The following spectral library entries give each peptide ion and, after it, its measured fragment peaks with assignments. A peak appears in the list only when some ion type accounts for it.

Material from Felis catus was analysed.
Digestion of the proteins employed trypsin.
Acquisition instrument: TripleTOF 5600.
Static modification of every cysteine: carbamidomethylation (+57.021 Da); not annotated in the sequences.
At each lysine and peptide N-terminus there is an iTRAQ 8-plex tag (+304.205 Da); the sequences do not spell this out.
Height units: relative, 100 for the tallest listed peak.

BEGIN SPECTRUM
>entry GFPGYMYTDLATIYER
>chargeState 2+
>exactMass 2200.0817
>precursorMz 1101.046
136.075 2% "immonium Y"
175.118 9% "y1+"
362.232 27% "b1+"
450.195 3% "y3-NH3+"
467.225 2% "y3+"
481.306 34% "a2+"
509.301 36% "b2+"
580.300 2% "y4+"
681.348 2% "y5+"
798.438 2% "a5+"
826.441 2% "b5+"
865.485 14% "y7+"
957.475 3% "b6+"
980.517 2% "y8+"
1081.543 3% "y9+"
1244.616 2% "y10+"
1336.616 4% "b9+"
1375.663 4% "y11+"
2201.073 100% "precursor+"
END SPECTRUM
Confidence in the match: almost certain, 99%

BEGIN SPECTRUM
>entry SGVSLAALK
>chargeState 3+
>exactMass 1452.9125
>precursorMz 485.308
129.101 7% "GV-CO internal"
157.097 5% "GV internal"
157.133 9% "LA-CO internal"
173.127 11% "SL-CO internal"
185.128 5% "LA internal"
201.124 6% "SL internal"
305.208 25% "intact tag"
392.244 20% "b1+"
431.257 10% "b2-H2O+"
449.262 51% "b2+"
451.316 85% "y1+"
520.336 21% "a3+"
548.332 42% "b3+"
564.398 28% "y2+"
607.366 7% "a4+"
617.353 100% "b4-H2O+"
635.362 5% "b4+"
635.437 12% "y3+"
730.441 17% "b5-H2O+"
748.448 28% "b5+"
819.484 17% "b6+"
890.525 9% "b7+"
END SPECTRUM
Confidence in the match: almost certain, 99%

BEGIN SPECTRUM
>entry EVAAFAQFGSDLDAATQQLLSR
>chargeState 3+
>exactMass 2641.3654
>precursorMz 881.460
175.118 34% "y1+"
200.102 9% "AQ internal"
201.123 9% "LS internal"
229.116 8% "DL internal"
230.114 9% "TQ internal"
262.150 27% "y2+"
358.168 7% "TQQ internal"
375.232 24% "y3+"
406.263 7% "a1+"
488.317 15% "y4+"
505.322 8% "a2+"
533.320 36% "b2+"
604.354 66% "b3+"
616.375 14% "y5+"
675.393 100% "b4+"
744.441 13% "y6+"
822.452 55% "b5+"
845.495 44% "y7+"
893.496 38% "b6+"
916.534 26% "y8+"
987.557 30% "y9+"
1021.564 29% "b7+"
1102.580 47% "y10+"
1215.670 7% "y11+"
1474.741 7% "y14+"
END SPECTRUM
Confidence in the match: almost certain, 99%

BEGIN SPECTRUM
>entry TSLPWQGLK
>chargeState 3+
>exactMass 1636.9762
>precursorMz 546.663
159.090 28% "immonium W"
406.259 14% "b1+"
412.194 14% "PWQ internal"
451.315 70% "y1+"
465.291 8% "a2+"
475.279 56% "b2-H2O+"
493.288 58% "b2+"
564.391 7% "y2+"
578.377 29% "a3+"
588.365 40% "b3-H2O+"
606.372 100% "b3+"
621.423 42% "y3+"
732.457 16% "y4-NH3+"
749.483 9% "y4+"
END SPECTRUM
Confidence in the match: almost certain, 99%

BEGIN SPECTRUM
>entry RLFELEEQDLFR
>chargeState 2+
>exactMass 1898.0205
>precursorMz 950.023
175.119 51% "y1+"
305.163 12% "y2-NH3+"
435.273 100% "y3+"
461.312 26% "b1+"
550.294 13% "y4+"
807.393 13% "y6+"
941.511 35% "precursor-NH3++"
1049.518 13% "y8+"
1064.637 12% "a6+"
1092.627 18% "b6+"
1160.538 12% "y9-H2O+"
1178.579 17% "y9+"
1204.625 15% "b7-NH3+"
1221.672 34% "b7+"
1325.643 17% "y10+"
1349.723 11% "b8+"
1438.705 17% "y11+"
1464.760 53% "b9+"
END SPECTRUM
Confidence in the match: almost certain, 99%